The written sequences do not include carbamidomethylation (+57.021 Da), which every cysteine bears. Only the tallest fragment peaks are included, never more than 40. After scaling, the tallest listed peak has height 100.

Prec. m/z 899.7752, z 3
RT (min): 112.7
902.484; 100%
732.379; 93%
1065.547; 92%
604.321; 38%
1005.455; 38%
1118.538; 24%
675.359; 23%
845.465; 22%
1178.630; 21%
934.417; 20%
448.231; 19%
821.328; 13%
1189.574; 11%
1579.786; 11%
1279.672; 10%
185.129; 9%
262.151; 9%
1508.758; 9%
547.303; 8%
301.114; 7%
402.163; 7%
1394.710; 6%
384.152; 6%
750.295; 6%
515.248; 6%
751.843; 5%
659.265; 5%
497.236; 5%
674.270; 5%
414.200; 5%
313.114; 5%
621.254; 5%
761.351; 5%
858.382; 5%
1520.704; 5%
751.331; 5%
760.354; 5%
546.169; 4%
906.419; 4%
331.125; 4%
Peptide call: FKDDDEALAIANDTLYGLGAGVWSR, probability 99%
Modified residues: none | Calculated mass: 2696.3082 Da | Error: -1.6 ppm | Explained intensity: 93% | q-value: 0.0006 | Measured neutral mass: 2696.304 Da | Residues whose order the peaks leave open: F1-D5, S24-R25
Assigned peaks: 185.129 internal AL; 262.151 y2; 301.114 internal AND; 313.114 internal NDT-H2O; 331.125 internal NDT; 402.163 b7-H2O++; 414.200 internal IAND; 448.231 y3; 547.303 y4; 604.321 y5; 621.254 b5; 675.359 y6; 732.379 y7; 750.295 b6; 751.843 b14-NH3++; 760.354 b14++; 821.328 b7; 845.465 y8; 902.484 y9; 906.419 a8; 934.417 b8; 1005.455 b9; 1065.547 y10; 1118.538 b10; 1178.630 y11; 1189.574 b11; 1279.672 y12; 1394.710 y13; 1508.758 y14; 1579.786 y15

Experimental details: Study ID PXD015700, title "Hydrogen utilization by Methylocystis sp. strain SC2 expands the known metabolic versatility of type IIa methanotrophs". This sample is of Methylocystis hydrogenophila origin. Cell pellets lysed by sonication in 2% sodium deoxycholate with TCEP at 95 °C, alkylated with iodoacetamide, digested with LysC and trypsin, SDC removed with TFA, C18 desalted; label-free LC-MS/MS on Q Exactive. The sample: strain: SC2; material: cells. Proteolysis was carried out with trypsin. The mass spectrometer was Q Exactive.